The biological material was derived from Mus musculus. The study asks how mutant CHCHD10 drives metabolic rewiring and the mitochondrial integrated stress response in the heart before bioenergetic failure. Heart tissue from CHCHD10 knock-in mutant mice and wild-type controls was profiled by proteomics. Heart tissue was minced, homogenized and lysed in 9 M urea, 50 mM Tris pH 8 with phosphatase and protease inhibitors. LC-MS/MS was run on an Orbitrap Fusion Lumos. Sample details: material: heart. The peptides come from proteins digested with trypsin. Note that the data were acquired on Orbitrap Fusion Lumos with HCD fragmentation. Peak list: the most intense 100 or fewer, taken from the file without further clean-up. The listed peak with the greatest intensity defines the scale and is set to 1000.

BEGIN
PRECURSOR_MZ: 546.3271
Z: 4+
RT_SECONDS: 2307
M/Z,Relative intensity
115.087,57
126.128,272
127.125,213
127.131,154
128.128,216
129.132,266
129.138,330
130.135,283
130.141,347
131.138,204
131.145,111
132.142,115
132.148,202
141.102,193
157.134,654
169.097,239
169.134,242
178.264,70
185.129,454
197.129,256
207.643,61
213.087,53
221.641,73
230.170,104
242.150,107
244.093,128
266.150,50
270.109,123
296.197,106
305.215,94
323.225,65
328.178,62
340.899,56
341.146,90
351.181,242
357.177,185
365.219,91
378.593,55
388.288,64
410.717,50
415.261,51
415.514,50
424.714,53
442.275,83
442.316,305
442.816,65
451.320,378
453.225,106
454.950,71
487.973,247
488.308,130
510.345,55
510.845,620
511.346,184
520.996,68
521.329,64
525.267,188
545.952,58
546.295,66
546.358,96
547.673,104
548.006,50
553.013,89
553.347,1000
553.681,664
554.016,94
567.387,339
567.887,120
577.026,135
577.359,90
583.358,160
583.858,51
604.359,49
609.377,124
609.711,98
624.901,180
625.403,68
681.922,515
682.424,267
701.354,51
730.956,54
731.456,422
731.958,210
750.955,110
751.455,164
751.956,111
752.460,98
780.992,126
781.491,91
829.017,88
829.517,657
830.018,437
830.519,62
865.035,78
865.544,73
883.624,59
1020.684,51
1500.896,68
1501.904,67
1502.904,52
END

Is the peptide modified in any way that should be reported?
Yes, it has a TMTpro tag on K14 and a TMTpro tag on K15.

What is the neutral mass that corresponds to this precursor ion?
A neutral mass of 2181.279 Da follows from (m/z − 1.00728) × 4.

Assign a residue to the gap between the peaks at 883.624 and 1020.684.
The gap equals 137.060 and corresponds to histidine (H), which has a residue mass of 137.059.

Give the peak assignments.
y1 at 451.320; y2 at 883.624; y2^2 at 442.316; y3 at 1020.684; y3^2 at 510.845; y3^3 at 340.899; y4^2 at 567.387; y4^3 at 378.593; y5^2 at 624.901; y6^2 at 681.922; y6^3 at 454.950; y7^2 at 731.456; y7^3 at 487.973; y8^2 at 780.992; y8^3 at 520.996; y9^2 at 829.517; y9^3 at 553.347; y10^2 at 865.035; y10^3 at 577.026; y11^3 at 609.377; b2 at 185.129; b3 at 242.150; b4 at 357.177; b6 at 525.267; a2 at 157.134; int(PA-CO) at 141.102; int(PA) at 169.097; int(PV-CO) at 169.134; int(PV) at 197.129; int(DP) at 213.087; int(AGD) at 244.093; int(PAP) at 266.150; int(GDP) at 270.109; int(PVV) at 296.197; int(AGDP) at 341.146; int(PAPV) at 365.219; intact tag at 305.215; tag reporter at 126.128; tag reporter at 127.125; tag reporter at 127.131; tag reporter at 128.128; tag reporter at 129.132; tag reporter at 129.138; tag reporter at 130.135; tag reporter at 130.141; tag reporter at 131.138; tag reporter at 131.145; tag reporter at 132.142; tag reporter at 132.148; y2^2 iso1 at 442.816; y7^3 iso1 at 488.308; y3^2 iso1 at 511.346; y8^3 iso1 at 521.329; y9^3 iso1 at 553.681; y9^3 iso2 at 554.016; y4^2 iso1 at 567.887; y10^3 iso1 at 577.359; y11^3 iso1 at 609.711; y5^2 iso1 at 625.403; y6^2 iso1 at 682.424; y7^2 iso1 at 731.958; y8^2 iso1 at 781.491; y9^2 iso1 at 830.018; y9^2 iso2 at 830.519; y10^2 iso1 at 865.544

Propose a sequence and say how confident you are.
  LAGDPAPVVNDIHK(tmtpro)K(tmtpro) (prob. 99%)

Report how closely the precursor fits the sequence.
m/z (calc) = 546.3264; error = +1.2 ppm.

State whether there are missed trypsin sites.
1 altogether: after K14.